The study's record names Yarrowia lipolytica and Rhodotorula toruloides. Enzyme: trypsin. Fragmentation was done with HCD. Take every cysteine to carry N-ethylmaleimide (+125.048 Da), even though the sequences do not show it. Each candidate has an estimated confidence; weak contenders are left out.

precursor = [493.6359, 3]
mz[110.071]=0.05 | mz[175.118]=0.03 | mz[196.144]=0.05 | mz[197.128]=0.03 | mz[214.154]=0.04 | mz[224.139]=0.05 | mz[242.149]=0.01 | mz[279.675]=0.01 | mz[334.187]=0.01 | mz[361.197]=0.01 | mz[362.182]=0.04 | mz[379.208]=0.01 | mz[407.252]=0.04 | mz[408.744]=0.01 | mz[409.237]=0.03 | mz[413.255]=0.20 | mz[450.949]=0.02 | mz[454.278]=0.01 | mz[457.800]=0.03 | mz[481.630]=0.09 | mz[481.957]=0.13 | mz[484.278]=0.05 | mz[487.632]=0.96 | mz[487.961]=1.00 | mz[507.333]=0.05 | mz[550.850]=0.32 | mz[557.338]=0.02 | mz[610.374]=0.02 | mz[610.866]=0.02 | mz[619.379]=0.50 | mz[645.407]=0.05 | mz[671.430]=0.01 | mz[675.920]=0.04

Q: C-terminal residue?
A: R, arginine.

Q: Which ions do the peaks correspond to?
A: 487.961: prec-NH3+++, 487.632: prec-H2O+++, 619.379: y10++, 550.850: y9++, 413.255: y10+++, 224.139: b2-H2O, 507.333: y8++, 645.407: y5, 110.071: imm. H, 214.154: a2, 362.182: b3-NH3, 675.920: y11++, 457.800: y7++, 175.118: y1, 409.237: b7-NH3++, 610.374: y10-H2O++, 450.949: y11+++, 610.866: y10-NH3++, 408.744: b7-H2O++, 361.197: b3-H2O, 242.149: b2, 379.208: b3

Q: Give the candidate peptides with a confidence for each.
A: QLHSVLRPFLLR, probability 0.99